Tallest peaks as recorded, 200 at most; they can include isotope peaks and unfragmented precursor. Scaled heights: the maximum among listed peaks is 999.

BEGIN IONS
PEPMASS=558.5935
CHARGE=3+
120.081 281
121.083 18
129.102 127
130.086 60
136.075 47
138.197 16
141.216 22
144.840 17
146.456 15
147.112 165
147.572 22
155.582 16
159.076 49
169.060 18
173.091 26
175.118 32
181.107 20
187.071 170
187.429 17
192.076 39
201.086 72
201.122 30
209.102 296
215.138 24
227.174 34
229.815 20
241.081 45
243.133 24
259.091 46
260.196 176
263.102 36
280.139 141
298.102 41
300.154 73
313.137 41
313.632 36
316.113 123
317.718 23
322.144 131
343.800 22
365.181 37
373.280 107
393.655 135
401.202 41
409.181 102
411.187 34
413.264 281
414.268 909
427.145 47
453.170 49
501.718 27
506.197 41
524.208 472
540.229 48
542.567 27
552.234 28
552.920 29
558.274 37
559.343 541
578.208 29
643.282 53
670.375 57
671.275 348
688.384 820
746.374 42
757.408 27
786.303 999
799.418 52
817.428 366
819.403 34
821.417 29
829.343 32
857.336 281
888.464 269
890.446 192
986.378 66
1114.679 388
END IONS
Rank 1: AHAEDFDAEEGELIK
Est. probability: 99%
Modifications: none | Elemental formula: C72H108N18O28 | Theoretical neutral mass: 1672.7580 Da | Matched intensity: 65% | Precursor neutral mass: 1672.759 Da | Residues whose order the peaks leave open: A1-H2, E10-E12
Fragment annotation:
  147.112 y1
  260.196 y2
  373.280 y3
  688.384 y6
  817.428 y7
  888.464 y8
  209.102 b2
  280.139 b3
  409.181 b4
  524.208 b5
  671.275 b6
  786.303 b7
  393.655 b7++
  857.336 b8
  986.378 b9
  129.102 y1-H2O
  130.086 y1-NH3
  670.375 y6-H2O
  799.418 y7-H2O
  506.197 b5-H2O
  181.107 a2
  643.282 a6
  829.343 a8
  552.920 precursor-NH3+++
  159.076 int(DA-CO)
  173.091 int(AE-CO)
  187.071 int(DA)
  201.086 int(AE)
  215.138 int(EL-CO)
  227.174 int(LI)
  241.081 int(EE-H2O)
  243.133 int(EL)
  259.091 int(EE)
  263.102 int(DF)
  298.102 int(AED-H2O)
  300.154 int(GEL)
  316.113 int(AED)
  453.170 int(HAED)
  120.081 imm. F
  121.083 imm. F M+1

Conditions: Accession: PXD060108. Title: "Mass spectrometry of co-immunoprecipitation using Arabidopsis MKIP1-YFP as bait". The specimen is from Arabidopsis thaliana. Soluble leaf proteins immunoprecipitated with anti-YFP µMACS beads; TCA precipitation, microwave trypsin digestion, optional Phoenix cleanup; nanoAcquity C18 90-min gradient, Q Exactive DDA top12 HCD; MaxQuant. Experimental condition: strain: Col-0; extract: anti-YFP co-immunoprecipitate. Protein cleavage by trypsin. Source instrument: Q Exactive. Fragment peaks have been charge-reduced to 1+ wherever their charge could be determined.